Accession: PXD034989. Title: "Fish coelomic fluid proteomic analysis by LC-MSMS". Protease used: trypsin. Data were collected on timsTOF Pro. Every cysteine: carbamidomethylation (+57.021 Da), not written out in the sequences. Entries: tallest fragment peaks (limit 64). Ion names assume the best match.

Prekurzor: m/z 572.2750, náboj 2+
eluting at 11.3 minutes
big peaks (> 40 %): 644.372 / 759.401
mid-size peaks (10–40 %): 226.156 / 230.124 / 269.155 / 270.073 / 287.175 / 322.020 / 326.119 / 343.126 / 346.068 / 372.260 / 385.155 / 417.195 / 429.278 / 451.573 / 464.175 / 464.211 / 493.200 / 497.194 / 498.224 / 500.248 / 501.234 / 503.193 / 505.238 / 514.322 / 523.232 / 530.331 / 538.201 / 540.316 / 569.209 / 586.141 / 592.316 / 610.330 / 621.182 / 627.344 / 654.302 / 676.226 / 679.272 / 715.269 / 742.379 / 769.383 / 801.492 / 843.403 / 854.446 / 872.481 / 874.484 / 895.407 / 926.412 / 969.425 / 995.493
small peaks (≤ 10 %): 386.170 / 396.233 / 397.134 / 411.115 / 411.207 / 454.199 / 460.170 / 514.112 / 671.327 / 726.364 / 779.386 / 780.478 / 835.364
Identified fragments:
- 759.401: y7
- 644.372: y6
- 742.379: y7-NH3
- 872.481: y8
- 627.344: y6-NH3
- 530.331: y5
- 372.260: y3
- 429.278: y4
- 715.269: b6
- 226.156: y2-H2O
- 385.155: b3
- 503.193: internal CLDN
Best candidate: [Gln->pyro-Glu]-QCLDNTGKPK
ID confidence: very strong
Mods: cyclisation to pyroglutamate on the N-terminus; Calculated mass: 1142.5390 Da; Explained intensity: 37%; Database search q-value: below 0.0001; Measured neutral mass: 1142.535 Da